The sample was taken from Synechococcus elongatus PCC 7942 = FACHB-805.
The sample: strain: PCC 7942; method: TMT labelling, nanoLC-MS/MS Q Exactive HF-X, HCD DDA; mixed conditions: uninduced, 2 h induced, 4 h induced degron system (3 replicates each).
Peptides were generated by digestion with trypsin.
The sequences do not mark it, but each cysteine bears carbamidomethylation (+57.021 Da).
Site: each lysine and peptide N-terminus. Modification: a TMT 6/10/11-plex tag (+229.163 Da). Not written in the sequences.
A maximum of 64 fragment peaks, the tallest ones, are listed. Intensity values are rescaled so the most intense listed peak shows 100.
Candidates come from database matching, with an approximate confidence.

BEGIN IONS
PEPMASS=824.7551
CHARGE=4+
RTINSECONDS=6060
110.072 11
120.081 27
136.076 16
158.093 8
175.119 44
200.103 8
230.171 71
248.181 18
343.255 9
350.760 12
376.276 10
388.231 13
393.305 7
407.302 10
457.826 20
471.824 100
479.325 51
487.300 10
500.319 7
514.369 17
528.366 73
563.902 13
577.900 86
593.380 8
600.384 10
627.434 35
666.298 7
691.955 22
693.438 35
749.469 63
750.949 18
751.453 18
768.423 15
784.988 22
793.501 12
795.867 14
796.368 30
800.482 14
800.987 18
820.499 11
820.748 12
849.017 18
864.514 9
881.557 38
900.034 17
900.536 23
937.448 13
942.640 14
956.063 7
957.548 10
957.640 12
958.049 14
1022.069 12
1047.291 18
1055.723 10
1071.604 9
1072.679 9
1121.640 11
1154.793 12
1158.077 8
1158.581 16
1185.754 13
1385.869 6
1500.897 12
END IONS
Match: LKLEIVVEDAQVDTVIDKIVAAAR
Confidence in the match: confident
Calculated mass: 3294.9735 Da; Intensity explained: 74%; Source protein: Nitrogen regulatory protein P-II (glnB, P0A3F4); Residues the ladder does not order: T14-V15, I16-D17
Explained peaks: y1-NH3 158.093; y1 175.119; int AQ 200.103; intact tag 230.171; b1 343.255; b2^2 350.760; y4 388.231; b3^2 407.302; b4^2 471.824; y7^2 479.325; y5 487.300; b5^2 528.366; b6^2 577.900; y9^2 593.380; y6 600.384; b7^2 627.434; b8^2 691.955; y11^2 693.438; b9^2 749.469; y12^2 750.949; y12^2+i 751.453; b10^2 784.988; y13^2 800.482; y13^2+i 800.987; precursor-NH3^4 820.499; precursor-NH3^4+i 820.748; b11^2 849.017; y14^2 864.514; y15^2 900.034; y15^2+i 900.536; b4 942.640; b13^2 956.063; y16^2 957.548; y7 957.640; y16^2+i 958.049; y17^2 1022.069; b5 1055.723; y18^2 1071.604; b6 1154.793; y9 1185.754; y11 1385.869; y12 1500.897